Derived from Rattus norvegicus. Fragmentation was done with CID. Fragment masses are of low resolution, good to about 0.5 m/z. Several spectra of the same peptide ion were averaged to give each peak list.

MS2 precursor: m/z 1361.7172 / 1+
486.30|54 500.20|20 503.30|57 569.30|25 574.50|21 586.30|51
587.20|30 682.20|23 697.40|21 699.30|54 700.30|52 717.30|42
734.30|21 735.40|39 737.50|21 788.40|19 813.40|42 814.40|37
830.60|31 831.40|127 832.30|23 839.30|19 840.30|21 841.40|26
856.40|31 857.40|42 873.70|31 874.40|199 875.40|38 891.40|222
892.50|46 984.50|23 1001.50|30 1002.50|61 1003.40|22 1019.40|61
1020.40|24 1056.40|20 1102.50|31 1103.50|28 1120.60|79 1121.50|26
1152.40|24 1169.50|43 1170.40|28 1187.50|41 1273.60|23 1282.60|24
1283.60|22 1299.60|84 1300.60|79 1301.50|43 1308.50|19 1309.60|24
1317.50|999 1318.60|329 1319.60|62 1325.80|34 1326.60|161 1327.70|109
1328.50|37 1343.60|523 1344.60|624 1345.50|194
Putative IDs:
1. IQTQPGYANTLR (0.99)
PTMs: none
Theoretical neutral mass: 1360.7099 Da
Backbone bonds with an ion: 2 of 11
Protein match: Solute carrier family 25 member 3 (Slc25a3, P16036)
Protein positions: 184-195
Fragment matches:
- y8, 891.40
- b7, 788.40
- y8-NH3, 874.40
- a8, 831.40
- precursor-H2O, 1343.60
- precursor-NH3, 1344.60
- y8-NH3 isotope, 875.40
- y8 isotope, 892.50